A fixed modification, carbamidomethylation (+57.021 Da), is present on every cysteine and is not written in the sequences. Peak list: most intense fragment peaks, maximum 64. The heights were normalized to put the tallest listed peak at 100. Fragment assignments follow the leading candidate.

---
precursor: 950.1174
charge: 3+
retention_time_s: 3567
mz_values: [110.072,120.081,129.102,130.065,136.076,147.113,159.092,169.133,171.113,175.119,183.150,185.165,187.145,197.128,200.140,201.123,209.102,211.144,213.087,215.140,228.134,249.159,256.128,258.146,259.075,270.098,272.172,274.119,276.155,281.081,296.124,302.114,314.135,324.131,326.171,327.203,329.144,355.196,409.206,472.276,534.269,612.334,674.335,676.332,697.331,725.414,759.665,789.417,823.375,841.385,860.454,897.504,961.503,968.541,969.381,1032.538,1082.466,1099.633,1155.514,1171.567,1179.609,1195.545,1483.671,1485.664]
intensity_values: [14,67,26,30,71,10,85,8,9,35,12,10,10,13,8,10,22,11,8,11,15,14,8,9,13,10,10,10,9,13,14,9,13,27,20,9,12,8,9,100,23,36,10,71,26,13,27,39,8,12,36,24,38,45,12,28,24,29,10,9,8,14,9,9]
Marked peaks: 472.276 -> y4, 159.092 -> Imm-W, 136.076 -> Imm-Y, 676.332 -> y6, 120.081 -> Imm-F, 968.541 -> y10-CH4SO, 789.417 -> y7, 961.503 -> y9, 860.454 -> y8, 612.334 -> y6-CH4SO, 1032.538 -> y10, 324.131 -> b3, 697.331 -> b6, 129.102 -> y1-H2O, 897.504 -> y9-CH4SO, 534.269 -> b5, 209.102 -> b2, 326.171 -> internal DPL, 110.072 -> Imm-H, 725.414 -> y7-CH4SO, 197.128 -> internal PV, 183.150 -> internal PL-CO, 841.385 -> b8, 329.144 -> internal GGVD, 211.144 -> internal PL, 274.119 -> internal SW, 1155.514 -> b10, 147.113 -> y1, 276.155 -> y2, 1483.671 -> b14, 302.114 -> internal DW, 258.146 -> y2-H2O, 171.113 -> internal IG, 1179.609 -> y11, 213.087 -> internal DP, 823.375 -> b8-H2O, 169.133 -> internal PV-CO
Proposed sequence: AHDPLYGSWQGGVDWFATAIGM(ox)PVEK
Confidence: secure, 99%
Error: -0.8 ppm; Share of listed intensity explained: 72%; From protein: Major facilitator superfamily domain-containing protein 10 (MFSD10, Q14728); Residues: 56-81; Residues whose order the peaks leave open: A1-H2, P4-L5, G7-S8, W9-Q10, G11-D14, G21-M22, P23-V24

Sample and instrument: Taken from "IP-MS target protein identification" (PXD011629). Antibody cross-linked to CNBr-activated Sepharose 4B, pull-down from membrane or nuclear extracts; target band excised from Coomassie-stained SDS-PAGE, in-gel digested; LC-MS/MS on Q Exactive or LTQ Orbitrap Velos. Conditions of this sample: material: SDS-PAGE gel band of immunoprecipitate; treatment: immunoprecipitation with monoclonal antibody; extract: antibody pull-down, in-gel digest. The peptides come from proteins digested with trypsin. Fragmentation technique: HCD.